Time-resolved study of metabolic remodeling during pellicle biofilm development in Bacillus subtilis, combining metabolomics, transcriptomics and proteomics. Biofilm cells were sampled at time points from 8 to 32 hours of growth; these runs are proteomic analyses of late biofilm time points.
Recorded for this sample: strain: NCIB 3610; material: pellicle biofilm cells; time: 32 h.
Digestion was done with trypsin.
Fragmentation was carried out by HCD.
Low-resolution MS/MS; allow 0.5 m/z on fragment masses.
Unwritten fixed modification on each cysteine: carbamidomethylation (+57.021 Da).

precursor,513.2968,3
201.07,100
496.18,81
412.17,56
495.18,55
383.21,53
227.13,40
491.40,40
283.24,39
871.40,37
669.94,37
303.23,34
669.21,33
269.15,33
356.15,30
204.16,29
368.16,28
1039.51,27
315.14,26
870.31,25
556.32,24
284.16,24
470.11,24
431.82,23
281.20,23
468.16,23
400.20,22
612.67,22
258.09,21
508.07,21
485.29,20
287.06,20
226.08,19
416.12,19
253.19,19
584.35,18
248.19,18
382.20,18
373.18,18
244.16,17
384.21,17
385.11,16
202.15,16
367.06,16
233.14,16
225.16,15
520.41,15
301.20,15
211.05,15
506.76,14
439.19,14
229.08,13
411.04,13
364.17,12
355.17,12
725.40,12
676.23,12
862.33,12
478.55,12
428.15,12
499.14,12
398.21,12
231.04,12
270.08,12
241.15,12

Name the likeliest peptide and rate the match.
1) SIGIKPEHYPIVGK (confident, 99%)

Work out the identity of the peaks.
201.07 -> b_2; 495.18 -> y_5-H2O; 303.23 -> y_3; 669.21 -> y_12²⁺; 204.16 -> y_2; 1039.51 -> y_9; 431.82 -> b_8²⁺; 258.09 -> b_3; 416.12 -> y_4; 584.35 -> y_10²⁺; 520.41 -> y_9²⁺; 725.40 -> b_7; 676.23 -> y_6; 862.33 -> b_8; 499.14 -> b_5

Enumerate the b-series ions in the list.
b2, b3, b5, b7 and b8.

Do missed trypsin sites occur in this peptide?
Missed cleavages: none.

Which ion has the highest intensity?
The m/z 201.07 peak is b_2, meaning the first 2 residues (SI), charge 1+.